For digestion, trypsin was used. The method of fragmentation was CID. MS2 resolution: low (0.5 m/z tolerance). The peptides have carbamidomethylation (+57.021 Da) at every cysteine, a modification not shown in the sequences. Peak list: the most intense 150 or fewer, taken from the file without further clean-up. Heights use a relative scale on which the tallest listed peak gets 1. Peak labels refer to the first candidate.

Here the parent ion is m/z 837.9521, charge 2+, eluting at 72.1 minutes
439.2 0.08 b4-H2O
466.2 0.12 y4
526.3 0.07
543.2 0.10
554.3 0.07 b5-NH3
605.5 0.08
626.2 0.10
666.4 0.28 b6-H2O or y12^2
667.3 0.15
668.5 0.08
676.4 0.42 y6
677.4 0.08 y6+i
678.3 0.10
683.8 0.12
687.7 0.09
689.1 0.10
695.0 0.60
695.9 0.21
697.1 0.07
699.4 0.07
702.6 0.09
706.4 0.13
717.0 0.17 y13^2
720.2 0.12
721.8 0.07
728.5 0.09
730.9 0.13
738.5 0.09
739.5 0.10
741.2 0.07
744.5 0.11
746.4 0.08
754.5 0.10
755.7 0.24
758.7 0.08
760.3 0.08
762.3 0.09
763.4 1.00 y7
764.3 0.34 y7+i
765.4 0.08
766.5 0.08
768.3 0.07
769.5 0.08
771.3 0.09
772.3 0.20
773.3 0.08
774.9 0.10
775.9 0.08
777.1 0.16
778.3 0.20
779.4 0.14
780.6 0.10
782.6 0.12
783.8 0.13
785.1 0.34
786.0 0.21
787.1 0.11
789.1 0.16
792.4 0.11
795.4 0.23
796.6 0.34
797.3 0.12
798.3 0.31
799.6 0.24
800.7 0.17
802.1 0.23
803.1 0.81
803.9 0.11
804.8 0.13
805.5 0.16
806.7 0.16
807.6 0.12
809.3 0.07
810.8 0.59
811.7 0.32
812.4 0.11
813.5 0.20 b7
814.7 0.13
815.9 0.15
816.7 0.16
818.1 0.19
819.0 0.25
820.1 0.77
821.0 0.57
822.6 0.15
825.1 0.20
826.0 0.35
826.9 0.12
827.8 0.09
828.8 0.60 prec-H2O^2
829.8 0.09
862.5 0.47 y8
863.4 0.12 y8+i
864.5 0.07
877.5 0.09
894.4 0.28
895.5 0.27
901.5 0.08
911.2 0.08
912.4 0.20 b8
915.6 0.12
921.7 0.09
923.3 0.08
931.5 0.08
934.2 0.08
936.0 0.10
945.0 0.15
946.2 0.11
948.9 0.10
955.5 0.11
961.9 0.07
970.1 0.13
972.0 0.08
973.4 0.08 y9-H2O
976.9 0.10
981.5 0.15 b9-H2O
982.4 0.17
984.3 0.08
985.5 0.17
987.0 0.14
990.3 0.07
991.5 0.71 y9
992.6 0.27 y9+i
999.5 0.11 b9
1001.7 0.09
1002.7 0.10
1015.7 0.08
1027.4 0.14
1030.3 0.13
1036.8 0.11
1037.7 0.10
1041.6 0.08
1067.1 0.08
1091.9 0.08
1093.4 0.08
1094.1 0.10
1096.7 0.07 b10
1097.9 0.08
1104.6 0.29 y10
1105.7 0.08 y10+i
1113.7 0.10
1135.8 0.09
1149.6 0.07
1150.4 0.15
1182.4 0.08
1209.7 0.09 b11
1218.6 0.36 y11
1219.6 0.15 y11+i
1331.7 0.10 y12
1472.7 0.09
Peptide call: ELTLNLEVSPISMTK [0.99]
Mods: none
Theoretical neutral mass: 1673.8910 Da
Order not fixed by the main ion series: E1-L2, S12-K15